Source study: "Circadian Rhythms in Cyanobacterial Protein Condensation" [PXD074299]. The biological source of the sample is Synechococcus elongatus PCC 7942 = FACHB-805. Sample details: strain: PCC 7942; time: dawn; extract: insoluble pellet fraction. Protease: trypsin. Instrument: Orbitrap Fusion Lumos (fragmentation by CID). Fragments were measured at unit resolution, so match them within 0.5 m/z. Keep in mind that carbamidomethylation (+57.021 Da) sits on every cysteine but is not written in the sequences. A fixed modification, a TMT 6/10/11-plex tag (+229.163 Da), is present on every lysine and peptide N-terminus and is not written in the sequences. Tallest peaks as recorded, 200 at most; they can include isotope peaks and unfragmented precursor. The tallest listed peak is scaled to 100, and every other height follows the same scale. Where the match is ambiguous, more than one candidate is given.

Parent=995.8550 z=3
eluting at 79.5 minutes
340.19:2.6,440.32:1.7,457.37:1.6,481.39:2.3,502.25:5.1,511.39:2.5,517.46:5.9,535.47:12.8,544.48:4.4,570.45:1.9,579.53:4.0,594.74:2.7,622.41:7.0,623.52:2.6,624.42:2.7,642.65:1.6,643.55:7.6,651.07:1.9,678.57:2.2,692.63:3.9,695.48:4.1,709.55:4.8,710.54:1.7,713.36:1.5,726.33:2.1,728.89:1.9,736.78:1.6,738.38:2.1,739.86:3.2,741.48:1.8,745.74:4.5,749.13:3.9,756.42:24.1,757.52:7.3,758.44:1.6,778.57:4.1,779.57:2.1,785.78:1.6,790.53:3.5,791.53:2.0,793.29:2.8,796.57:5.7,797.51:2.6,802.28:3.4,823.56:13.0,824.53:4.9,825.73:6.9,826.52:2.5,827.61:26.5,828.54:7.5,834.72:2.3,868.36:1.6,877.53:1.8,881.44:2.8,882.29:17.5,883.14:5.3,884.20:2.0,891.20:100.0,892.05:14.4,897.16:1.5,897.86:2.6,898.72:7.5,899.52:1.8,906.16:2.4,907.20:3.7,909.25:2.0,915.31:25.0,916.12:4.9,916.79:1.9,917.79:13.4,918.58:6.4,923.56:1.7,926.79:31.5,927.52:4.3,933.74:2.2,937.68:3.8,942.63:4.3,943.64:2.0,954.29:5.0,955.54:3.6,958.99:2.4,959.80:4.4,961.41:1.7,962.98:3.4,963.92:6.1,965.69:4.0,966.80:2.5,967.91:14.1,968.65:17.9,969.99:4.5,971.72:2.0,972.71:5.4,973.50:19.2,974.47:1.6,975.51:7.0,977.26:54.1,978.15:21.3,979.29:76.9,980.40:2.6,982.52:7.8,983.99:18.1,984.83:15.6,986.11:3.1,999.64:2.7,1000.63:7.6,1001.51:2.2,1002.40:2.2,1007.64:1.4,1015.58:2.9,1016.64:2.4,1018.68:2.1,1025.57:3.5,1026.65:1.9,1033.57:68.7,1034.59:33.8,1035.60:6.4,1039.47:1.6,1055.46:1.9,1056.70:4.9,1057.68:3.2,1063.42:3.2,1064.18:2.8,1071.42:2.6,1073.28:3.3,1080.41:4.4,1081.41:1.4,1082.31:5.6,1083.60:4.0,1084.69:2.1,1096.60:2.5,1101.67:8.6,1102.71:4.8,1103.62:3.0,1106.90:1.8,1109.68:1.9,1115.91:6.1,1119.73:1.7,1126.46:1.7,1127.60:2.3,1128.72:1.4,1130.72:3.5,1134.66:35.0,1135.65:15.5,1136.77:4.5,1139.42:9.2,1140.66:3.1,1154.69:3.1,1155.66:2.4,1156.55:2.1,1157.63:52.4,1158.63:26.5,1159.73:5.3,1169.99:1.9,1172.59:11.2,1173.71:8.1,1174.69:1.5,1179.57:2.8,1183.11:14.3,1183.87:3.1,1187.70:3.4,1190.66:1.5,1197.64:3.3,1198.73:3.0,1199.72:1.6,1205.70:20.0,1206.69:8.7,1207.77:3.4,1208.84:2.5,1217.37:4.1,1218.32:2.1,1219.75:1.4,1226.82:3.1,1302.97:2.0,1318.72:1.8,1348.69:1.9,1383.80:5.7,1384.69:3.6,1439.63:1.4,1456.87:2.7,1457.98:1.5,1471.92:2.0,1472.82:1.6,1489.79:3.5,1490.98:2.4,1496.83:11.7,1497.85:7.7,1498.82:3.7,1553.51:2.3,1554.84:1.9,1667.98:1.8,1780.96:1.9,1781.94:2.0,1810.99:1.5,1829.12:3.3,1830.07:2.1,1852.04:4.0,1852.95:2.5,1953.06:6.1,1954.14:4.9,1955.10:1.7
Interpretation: AQDVIANGGTPEIGNLATPINSSP(+15.99)FTR
Chance of being right: 0.25
Close rivals: AQDVIANGGTPEIGNLATP(+15.99)INSSPFTR, probability 0.05
Positional isomers that this scan does not fully resolve.
Precursor neutral mass: 2984.543 Da
Annotation under the best match:
b6 827.61
y17^2 915.31
b5 756.42
b18-H2O^2 967.91
y23^2 1172.59
b4 643.55
b6 M+1 828.54
b5 M+1 757.52
b3 544.48